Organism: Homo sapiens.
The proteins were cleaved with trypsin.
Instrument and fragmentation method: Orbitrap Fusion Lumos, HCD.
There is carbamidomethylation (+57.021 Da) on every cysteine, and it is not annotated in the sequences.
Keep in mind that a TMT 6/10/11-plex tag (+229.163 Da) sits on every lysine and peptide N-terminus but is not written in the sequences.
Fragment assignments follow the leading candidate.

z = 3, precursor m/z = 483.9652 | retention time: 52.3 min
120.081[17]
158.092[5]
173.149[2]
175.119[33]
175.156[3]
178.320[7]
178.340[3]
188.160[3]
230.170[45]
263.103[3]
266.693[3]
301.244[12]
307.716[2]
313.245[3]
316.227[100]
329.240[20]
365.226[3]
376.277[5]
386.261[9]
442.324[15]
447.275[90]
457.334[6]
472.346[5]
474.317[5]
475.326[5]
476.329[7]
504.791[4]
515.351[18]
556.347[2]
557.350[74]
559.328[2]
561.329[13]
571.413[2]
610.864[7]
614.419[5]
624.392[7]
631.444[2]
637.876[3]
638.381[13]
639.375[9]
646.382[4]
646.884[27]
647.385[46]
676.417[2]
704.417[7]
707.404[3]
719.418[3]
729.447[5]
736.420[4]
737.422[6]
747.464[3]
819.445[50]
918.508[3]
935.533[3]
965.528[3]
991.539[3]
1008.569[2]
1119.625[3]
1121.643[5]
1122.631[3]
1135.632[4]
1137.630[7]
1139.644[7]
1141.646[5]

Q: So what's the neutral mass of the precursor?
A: 1448.874 Da, found by subtracting 1.00728 from the m/z and multiplying the difference by 3.

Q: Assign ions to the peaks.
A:
120.081 → immonium F
158.092 → y1-NH3
175.119 → y1
230.170 → whole tag
263.103 → int DF
266.693 → y2++
301.244 → a1
307.716 → y3-NH3++
316.227 → y3++
329.240 → b1
365.226 → y4-NH3++
442.324 → b2
447.275 → y5++
457.334 → int VK
504.791 → y6++
515.351 → y2-NH3
557.350 → b3
561.329 → y7++
614.419 → y3-NH3
631.444 → y3
704.417 → b4
729.447 → y4-NH3
819.445 → b5
918.508 → b6
991.539 → y6-NH3
1008.569 → y6
1121.643 → y7

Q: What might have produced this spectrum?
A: VLDFDVKR
Est. probability: 99%